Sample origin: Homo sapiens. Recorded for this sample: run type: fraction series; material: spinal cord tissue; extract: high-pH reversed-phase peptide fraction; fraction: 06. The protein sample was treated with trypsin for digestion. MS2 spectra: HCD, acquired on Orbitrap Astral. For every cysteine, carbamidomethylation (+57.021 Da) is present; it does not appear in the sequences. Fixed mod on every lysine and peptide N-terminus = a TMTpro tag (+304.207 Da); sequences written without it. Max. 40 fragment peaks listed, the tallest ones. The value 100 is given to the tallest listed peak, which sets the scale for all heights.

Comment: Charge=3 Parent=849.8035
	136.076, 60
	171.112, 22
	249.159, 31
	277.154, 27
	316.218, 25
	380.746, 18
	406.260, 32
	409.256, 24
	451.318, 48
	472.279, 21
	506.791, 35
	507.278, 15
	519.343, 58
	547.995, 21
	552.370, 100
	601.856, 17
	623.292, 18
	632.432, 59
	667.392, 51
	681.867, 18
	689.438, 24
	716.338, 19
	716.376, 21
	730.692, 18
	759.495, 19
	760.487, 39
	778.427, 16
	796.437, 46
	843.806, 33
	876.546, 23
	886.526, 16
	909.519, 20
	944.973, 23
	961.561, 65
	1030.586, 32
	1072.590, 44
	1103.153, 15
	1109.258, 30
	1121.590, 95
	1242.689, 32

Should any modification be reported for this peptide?
Nope.

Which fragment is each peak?
y1 +K 451.32
y2 +T 552.37
y3 +D 667.39
y4 +E 796.44
y5 +L 909.52
y6 +Y 1072.59
y8 +GI 1242.69
b1 +T 406.26
b2 +L 519.34
b3 +L 632.43
b4 +Q 760.49
b7 +GSG 961.56
b8 +C 1121.59
y4-H2O 778.43
b6-H2O 886.53
parent-H2O^3+ 843.81
GI internal 171.11
IY-CO internal 249.16
IY internal 277.15
imm Y 136.08

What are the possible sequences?
TLLQGSGCLAGIYLEDTK
Probability: 99%